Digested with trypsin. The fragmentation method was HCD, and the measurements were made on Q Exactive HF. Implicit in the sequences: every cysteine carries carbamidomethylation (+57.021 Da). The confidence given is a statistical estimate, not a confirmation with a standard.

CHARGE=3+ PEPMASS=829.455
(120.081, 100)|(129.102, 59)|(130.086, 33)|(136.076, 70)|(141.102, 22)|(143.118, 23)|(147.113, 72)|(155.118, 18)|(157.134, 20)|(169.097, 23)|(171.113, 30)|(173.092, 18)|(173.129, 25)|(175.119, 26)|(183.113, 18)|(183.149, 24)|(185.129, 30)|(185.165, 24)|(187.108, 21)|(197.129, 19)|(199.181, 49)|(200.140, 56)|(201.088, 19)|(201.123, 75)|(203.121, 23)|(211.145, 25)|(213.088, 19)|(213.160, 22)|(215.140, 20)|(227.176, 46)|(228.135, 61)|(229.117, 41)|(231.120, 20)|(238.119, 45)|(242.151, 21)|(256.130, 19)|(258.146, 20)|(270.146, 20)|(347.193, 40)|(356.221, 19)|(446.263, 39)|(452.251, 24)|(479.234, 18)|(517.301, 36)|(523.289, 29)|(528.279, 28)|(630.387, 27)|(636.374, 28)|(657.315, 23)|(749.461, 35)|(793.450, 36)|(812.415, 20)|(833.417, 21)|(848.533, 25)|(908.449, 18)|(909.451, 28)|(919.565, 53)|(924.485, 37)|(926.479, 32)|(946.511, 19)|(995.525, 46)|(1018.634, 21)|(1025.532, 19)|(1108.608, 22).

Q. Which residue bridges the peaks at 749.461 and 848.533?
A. The observed gap, 99.072, agrees with the residue mass of valine (V), 99.068.

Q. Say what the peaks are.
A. y1 = 147.113 | y4 = 452.251 | y5 = 523.289 | y6 = 636.374 | y7 = 749.461 | y8 = 848.533 | y9 = 919.565 | y10 = 1018.634 | b2 = 228.135 | b5 = 528.279 | b6 = 657.315 | b10 = 1025.532 | y1-H2O = 129.102 | y1-NH3 = 130.086 | b9-H2O = 908.449 | a2 = 200.140 | internal-PTA = 270.146 | Imm-Y = 136.076

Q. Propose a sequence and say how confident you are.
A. NLSNVEPTAVINDTVAVLLAAAYK
Match confidence: 0.99

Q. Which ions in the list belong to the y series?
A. y1, y4, y5, y6, y7, y8, y9 and y10.

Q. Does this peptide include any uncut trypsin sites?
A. Count: 0.